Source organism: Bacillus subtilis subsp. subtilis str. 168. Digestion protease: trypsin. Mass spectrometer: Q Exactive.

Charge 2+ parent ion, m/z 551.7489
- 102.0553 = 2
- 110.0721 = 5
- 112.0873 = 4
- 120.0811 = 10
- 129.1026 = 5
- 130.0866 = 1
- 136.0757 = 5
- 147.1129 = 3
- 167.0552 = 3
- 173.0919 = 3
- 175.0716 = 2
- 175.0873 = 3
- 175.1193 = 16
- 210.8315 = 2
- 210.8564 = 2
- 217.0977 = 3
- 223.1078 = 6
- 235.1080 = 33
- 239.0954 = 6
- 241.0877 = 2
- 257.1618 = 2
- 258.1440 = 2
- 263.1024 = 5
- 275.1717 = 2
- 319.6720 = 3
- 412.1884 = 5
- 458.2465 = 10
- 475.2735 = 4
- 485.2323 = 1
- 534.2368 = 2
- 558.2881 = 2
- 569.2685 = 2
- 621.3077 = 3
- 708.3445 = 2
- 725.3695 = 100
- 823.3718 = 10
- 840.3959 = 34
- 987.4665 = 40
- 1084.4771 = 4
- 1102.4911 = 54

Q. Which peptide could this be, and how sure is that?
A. {"DFN(deam)SYGSRR": "99%"}

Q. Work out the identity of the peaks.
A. y6 725.3695, p 1102.4911, y8 987.4665, y7 840.3959, a2 235.1080, y1 175.1193, y4-NH3 458.2465, y7-NH3 823.3718, imm. F 120.0811, b2 263.1024, y7-NH3++ 412.1884, imm. Y 136.0757, imm. R-NH3 112.0873, y4 475.2735, y5-NH3 621.3077, y5++ 319.6720, y6-NH3 708.3445, y8-H2O++ 485.2323

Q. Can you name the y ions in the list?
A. y1, y4, y5, y6, y7 and y8.

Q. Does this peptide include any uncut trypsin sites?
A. 1 found, after R8.

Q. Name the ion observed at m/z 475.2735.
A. The m/z 475.2735 peak is y4, meaning the last 4 residues (GSRR), charge 1+.